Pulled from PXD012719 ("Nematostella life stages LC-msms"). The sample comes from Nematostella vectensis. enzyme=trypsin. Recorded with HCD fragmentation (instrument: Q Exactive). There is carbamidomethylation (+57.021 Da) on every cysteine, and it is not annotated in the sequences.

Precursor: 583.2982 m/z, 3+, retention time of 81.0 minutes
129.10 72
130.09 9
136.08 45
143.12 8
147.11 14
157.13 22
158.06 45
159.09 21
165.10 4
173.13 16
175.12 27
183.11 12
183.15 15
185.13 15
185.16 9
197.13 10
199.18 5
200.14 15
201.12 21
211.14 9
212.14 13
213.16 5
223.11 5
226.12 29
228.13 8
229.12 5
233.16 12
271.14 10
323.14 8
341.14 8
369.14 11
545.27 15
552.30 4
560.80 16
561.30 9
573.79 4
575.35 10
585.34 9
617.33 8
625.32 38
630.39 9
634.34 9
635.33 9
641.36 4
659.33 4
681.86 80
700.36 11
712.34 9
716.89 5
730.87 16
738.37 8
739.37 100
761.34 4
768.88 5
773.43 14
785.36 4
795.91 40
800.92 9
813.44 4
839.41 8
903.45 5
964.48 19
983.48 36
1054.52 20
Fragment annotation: y1 +R (175.12), y5 (617.33), y8 +PSY (964.48), y9^2 +R (560.80), y10^2 +E (625.32), y11^2 +I (681.86), y12^2 +D (739.37), y13^2 +L (795.91), b1 +(carb)-N (158.06), b2 +L (271.14), y12-NH3^2 (730.87), b3-NH3 (369.14), internal NL-CO (200.14), internal LD-CO (201.12), internal NL (228.13), internal LD (229.12), imm Y (136.08)
Peptide matches:
- (carb)-NLDIERPSYTNLNR | 80%
- something unlisted | 20%